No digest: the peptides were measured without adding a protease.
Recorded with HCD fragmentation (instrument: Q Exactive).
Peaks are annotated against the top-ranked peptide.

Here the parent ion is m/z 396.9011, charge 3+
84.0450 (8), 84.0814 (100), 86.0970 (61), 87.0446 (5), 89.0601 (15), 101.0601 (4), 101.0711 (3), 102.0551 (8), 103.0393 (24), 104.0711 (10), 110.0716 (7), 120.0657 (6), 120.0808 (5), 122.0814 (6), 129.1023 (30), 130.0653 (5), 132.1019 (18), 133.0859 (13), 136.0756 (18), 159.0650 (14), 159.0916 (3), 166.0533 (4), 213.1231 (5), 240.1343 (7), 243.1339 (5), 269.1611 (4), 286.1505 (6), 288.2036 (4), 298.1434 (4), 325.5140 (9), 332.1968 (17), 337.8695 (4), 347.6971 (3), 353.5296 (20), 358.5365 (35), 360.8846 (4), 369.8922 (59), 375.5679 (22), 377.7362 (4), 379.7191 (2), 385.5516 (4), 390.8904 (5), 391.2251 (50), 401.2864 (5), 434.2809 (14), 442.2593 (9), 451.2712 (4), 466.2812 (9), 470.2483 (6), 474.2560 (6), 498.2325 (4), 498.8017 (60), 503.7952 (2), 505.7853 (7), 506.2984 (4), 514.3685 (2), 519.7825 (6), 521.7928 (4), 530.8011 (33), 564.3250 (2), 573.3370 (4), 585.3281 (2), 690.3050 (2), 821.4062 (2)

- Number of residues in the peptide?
  The peptide is 9 residues long.

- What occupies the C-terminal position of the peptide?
  L/I (leucine or isoleucine).

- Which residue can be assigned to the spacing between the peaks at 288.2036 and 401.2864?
  Observed difference: 113.0828. Matching residue: leucine or isoleucine (L/I). Residue mass: 113.0841.

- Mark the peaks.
  m/z 84.0450: Imm-E-18
m/z 84.0814: Imm-K-17
m/z 86.0970: Imm-L/I
m/z 102.0551: Imm-E
m/z 132.1019: y1
m/z 240.1343: b2-18
m/z 288.2036: y2
m/z 375.5679: p-64(3+)
m/z 391.2251: p-17(3+)
m/z 401.2864: y3
m/z 434.2809: y7-64(2+)
m/z 466.2812: y7(2+)
m/z 498.8017: y8-64(2+)
m/z 514.3685: y4
m/z 521.7928: y8-18(2+)
m/z 530.8011: y8(2+)

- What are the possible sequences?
  KEM(ox)RNLIRL
Probability correct: 99%

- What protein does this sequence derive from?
  Serine/threonine-protein kinase RIO1 (RIOK1, Q9BRS2), residues 249 to 257.

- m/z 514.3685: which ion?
  m/z 514.3685 is assigned as y4, that is, the last 4 residues (LIRL), charge 1+.

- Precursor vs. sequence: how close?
  +0.5 ppm, based on a calculated m/z of 396.9009.